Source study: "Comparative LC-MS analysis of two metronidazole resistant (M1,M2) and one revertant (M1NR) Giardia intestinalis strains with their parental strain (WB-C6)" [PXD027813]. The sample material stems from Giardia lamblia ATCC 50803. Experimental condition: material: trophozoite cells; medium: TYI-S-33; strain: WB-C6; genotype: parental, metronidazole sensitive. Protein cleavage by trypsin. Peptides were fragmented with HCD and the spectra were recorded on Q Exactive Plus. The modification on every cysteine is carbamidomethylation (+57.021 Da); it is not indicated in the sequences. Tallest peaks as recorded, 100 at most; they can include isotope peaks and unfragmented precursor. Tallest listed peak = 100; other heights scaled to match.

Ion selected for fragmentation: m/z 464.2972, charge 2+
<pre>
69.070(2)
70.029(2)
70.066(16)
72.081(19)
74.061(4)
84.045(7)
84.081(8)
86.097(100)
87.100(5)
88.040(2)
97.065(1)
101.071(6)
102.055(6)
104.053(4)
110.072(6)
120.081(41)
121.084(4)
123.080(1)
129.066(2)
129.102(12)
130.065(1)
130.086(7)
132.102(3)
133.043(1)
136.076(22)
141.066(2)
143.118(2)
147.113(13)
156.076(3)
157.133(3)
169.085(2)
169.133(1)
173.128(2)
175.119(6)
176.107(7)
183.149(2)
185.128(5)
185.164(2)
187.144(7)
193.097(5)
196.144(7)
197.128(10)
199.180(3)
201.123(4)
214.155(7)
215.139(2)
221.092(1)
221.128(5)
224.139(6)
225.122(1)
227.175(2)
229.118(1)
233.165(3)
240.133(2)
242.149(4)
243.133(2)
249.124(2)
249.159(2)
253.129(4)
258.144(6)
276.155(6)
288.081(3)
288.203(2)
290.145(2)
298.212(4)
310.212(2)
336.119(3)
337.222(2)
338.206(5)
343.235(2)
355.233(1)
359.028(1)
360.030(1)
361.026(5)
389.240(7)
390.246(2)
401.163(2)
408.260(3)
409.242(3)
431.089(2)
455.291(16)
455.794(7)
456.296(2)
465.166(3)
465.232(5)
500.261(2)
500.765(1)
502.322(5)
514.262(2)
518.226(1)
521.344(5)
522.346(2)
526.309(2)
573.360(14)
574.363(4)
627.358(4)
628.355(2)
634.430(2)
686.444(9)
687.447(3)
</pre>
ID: QLIALLEK, 99%
Modified residues: none; Formula: C43H78N10O12; Monoisotopic mass: 926.5801 Da; Mass error: -0.2 ppm; Matched intensity: 54%; Bond coverage: 6 of 7; Protein's organism: Giardia intestinalis; Measured neutral mass: 926.580 Da
Identified fragments:
immonium E-H2O 84.045
immonium K-NH3 84.081
immonium L/I 86.097
immonium L/I isotope 87.100
a1 101.071
immonium E 102.055
y1-H2O 129.102
y1-NH3 130.086
y1 147.113
IA-CO internal 157.133
IA internal 185.128
LI-CO internal 199.180
a2 214.155
LE-CO internal 215.139
b2-H2O 224.139
b2-NH3 225.122
LI internal 227.175
b2 242.149
LE internal 243.133
y2-H2O 258.144
y2 276.155
LIA internal 298.212
b3-H2O 337.222
b3-NH3 338.206
b3 355.233
y3 389.240
y3 isotope 390.246
b4-H2O 408.260
b4-NH3 409.242
prec-H2O++ 455.291
prec-H2O++ isotope 455.794
prec-H2O++ 2nd isotope 456.296
y4 502.322
b5-H2O 521.344
b5-H2O isotope 522.346
y5 573.360
y5 isotope 574.363
b6-H2O 634.430
y6 686.444
y6 isotope 687.447